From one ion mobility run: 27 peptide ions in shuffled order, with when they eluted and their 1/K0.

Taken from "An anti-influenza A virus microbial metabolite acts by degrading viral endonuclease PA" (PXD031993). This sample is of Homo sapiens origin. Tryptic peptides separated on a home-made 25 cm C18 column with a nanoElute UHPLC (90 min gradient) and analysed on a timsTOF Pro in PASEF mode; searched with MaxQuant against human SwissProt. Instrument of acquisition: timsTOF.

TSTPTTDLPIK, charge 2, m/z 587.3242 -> 1/K0 0.931, RT 35.0 min
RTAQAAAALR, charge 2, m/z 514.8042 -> 1/K0 0.882, RT 8.1 min
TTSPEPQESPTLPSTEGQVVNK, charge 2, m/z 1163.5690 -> 1/K0 1.293, RT 35.4 min
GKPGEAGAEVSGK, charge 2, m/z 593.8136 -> 1/K0 0.921, RT 20.4 min
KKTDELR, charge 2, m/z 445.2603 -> 1/K0 0.788, RT 3.7 min
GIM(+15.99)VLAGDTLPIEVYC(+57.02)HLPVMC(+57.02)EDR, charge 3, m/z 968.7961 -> 1/K0 1.025, RT 82.7 min
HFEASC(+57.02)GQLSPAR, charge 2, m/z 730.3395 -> 1/K0 0.998, RT 17.8 min
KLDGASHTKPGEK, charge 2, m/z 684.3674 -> 1/K0 0.966, RT 6.3 min
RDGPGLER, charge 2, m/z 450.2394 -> 1/K0 0.799, RT 7.7 min
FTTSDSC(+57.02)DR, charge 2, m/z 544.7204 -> 1/K0 0.863, RT 8.4 min
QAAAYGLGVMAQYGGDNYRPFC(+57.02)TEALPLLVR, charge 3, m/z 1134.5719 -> 1/K0 1.169, RT 83.0 min
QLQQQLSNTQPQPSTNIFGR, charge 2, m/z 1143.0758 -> 1/K0 1.265, RT 48.2 min
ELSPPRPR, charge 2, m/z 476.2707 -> 1/K0 0.837, RT 12.3 min
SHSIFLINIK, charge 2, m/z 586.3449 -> 1/K0 0.920, RT 55.2 min
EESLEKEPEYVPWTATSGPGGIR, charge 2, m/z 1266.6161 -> 1/K0 1.304, RT 55.4 min
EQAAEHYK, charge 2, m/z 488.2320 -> 1/K0 0.802, RT 6.7 min
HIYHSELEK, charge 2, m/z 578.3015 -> 1/K0 0.932, RT 7.8 min
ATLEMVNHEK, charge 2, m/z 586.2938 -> 1/K0 0.934, RT 14.6 min
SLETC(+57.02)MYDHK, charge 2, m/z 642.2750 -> 1/K0 0.963, RT 18.6 min
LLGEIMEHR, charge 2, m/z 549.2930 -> 1/K0 0.887, RT 33.9 min
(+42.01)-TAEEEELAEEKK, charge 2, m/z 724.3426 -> 1/K0 1.002, RT 33.4 min
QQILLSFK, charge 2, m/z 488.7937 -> 1/K0 0.862, RT 52.0 min
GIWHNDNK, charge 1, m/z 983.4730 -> 1/K0 1.107, RT 10.0 min
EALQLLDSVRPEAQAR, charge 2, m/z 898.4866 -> 1/K0 1.157, RT 50.7 min
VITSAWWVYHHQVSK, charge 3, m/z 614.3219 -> 1/K0 0.876, RT 41.4 min
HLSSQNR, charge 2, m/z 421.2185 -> 1/K0 0.780, RT 2.0 min
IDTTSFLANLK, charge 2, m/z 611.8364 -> 1/K0 0.947, RT 65.5 min